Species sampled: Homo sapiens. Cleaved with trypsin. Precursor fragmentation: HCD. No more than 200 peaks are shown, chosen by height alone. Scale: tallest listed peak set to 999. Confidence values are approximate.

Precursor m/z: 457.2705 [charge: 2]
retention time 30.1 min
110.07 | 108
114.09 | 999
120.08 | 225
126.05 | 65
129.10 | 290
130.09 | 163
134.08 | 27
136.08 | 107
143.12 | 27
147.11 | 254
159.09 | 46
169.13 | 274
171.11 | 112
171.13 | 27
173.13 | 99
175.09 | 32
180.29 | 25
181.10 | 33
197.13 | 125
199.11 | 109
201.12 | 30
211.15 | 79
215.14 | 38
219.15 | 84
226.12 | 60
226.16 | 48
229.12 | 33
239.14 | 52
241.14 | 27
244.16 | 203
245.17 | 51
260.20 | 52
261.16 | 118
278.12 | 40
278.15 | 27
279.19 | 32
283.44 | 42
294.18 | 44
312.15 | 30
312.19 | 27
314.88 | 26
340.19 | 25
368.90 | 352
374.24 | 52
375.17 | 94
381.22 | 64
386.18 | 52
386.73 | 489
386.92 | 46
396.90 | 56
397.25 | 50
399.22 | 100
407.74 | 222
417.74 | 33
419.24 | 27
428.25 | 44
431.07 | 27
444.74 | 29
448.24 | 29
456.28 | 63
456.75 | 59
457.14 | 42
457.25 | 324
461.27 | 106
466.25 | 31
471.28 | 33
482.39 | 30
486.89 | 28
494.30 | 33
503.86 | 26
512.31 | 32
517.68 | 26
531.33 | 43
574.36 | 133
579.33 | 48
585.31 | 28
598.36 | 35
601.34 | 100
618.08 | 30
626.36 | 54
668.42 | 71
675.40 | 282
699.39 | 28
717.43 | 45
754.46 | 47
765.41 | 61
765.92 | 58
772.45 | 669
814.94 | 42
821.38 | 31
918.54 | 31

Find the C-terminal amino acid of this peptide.
It is lysine (K).

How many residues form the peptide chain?
Number of residues: 8.

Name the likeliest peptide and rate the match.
{"[+42.0106]-VPTISINK": "near certain, 99%"}

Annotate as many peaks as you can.
114.09: a(1) | 129.10: y(1)-H2O | 130.09: y(1)-NH3 | 147.11: y(1) | 171.11: PT-CO internal | 173.13: IS-CO internal | 181.10: PT-H2O internal | 197.13: TI-H2O internal | 199.11: PT internal | 201.12: IS internal | 211.15: a(2) | 215.14: TI internal | 239.14: b(2) | 261.16: y(2) | 312.19: a(3) | 340.19: b(3) | 374.24: y(3) | 386.73: y(7)++ | 428.25: ISIN internal | 461.27: y(4) | 512.31: PTISI internal | 574.36: y(5) | 675.40: y(6) | 772.45: y(7)

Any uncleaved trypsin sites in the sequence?
None.

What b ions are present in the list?
b2 and b3.

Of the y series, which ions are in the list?
y1, y2, y3, y4, y5, y6 and y7.